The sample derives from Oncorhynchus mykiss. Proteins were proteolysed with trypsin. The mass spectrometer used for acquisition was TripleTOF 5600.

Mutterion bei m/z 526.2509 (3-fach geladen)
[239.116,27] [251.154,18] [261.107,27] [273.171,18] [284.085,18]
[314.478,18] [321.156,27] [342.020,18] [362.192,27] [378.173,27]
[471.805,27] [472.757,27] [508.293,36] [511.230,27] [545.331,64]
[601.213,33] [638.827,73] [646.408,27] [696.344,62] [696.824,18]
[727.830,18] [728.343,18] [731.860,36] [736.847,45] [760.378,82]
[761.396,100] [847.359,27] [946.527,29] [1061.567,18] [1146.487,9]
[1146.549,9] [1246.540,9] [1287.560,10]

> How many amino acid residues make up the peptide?
The peptide is 15 residues long.

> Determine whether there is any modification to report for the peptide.
Negative.

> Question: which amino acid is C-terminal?
K = lysine.

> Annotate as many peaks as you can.
  273.171 y5++
  284.085 b3-NH3
  545.331 y5
  638.827 y12++
  696.344 y13++
  731.860 y14++
  946.527 y9
  1061.567 y10

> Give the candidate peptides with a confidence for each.
NADSQDGKDTPTTVK
Chance of being right: 99%